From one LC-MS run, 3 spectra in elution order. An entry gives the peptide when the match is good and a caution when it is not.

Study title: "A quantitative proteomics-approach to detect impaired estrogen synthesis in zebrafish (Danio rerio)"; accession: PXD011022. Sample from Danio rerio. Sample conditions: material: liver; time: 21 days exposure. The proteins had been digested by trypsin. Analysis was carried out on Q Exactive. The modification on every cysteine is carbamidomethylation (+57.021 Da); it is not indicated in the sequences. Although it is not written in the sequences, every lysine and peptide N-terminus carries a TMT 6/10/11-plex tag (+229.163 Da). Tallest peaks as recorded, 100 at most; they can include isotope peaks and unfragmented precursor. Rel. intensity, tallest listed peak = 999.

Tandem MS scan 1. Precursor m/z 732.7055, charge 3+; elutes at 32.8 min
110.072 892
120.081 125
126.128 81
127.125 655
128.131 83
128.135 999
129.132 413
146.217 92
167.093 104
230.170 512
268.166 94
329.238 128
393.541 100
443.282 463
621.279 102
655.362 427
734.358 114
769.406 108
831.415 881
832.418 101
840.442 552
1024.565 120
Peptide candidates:
  VNPN[+0.9840]GGAIAFGHPLGCTGAR - 0.90
Marked peaks: 621.279 (y6); 734.358 (y7); 831.415 (y8); 329.238 (b1); 443.282 (b2); 655.362 (b4); 769.406 (b6); 840.442 (b7); 1024.565 (b9); 268.166 (int PLG); 110.072 (Imm-H); 120.081 (Imm-F); 230.170 (cleaved tag); 126.128 (reporter ion); 127.125 (reporter ion); 128.131 (reporter ion); 128.135 (reporter ion); 129.132 (reporter ion); 832.418 (y8 iso1)

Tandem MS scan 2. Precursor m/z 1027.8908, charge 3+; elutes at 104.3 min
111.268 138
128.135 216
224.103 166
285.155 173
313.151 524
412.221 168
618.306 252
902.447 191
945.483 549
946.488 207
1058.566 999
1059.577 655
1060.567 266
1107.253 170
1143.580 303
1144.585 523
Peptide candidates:
  SLAGENSGLPSGAVAVAILPVTLDTPMNR isolated at M+2 - 0.60
Marked peaks: 618.306 (y5); 1143.580 (y10); 945.483 (b8); 1058.566 (b9); 313.151 (int PSGA); 412.221 (int PSGAV); 128.135 (reporter ion); 946.488 (b8 iso1); 1059.577 (b9 iso1); 1144.585 (y10 iso1)

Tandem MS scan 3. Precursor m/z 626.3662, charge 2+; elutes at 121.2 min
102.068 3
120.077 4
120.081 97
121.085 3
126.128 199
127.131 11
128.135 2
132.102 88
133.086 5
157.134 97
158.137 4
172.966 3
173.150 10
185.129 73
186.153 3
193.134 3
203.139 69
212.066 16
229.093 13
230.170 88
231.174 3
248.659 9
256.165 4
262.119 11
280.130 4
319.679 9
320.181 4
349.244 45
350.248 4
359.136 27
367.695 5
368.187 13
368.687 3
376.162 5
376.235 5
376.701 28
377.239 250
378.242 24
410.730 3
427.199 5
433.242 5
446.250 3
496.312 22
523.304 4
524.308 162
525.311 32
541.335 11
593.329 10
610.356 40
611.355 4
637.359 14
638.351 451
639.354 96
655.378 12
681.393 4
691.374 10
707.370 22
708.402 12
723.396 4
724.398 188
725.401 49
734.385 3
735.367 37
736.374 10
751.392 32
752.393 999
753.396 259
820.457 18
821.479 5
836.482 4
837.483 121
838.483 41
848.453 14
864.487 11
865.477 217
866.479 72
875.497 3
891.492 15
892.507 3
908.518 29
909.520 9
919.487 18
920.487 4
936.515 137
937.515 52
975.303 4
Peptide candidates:
  FFNNLALAL - 0.99
Marked peaks: 132.102 (y1); 203.139 (y2); 875.497 (y8); 377.239 (b1); 524.308 (b2); 638.351 (b3); 752.393 (b4); 865.477 (b5); 936.515 (b6); 185.129 (y2-18); 734.385 (b4-18); 735.367 (b4-17); 848.453 (b5-17); 919.487 (b6-17); 349.244 (a1); 496.312 (a2); 610.356 (a3); 724.398 (a4); 837.483 (a5); 908.518 (a6); 229.093 (int NN); 256.165 (int ALA); 262.119 (int FN); 376.162 (int FNN); 120.081 (Imm-F); 230.170 (cleaved tag); 126.128 (reporter ion); 127.131 (reporter ion); 128.135 (reporter ion); 121.085 (Imm-F iso1); 231.174 (cleaved tag iso1); 350.248 (a1 iso1); 378.242 (b1 iso1); 525.311 (b2 iso1); 611.355 (a3 iso1); 639.354 (b3 iso1); 725.401 (a4 iso1); 736.374 (b4-17 iso1); 753.396 (b4 iso1); 838.483 (a5 iso1); 866.479 (b5 iso1); 909.520 (a6 iso1); 920.487 (b6-17 iso1); 937.515 (b6 iso1)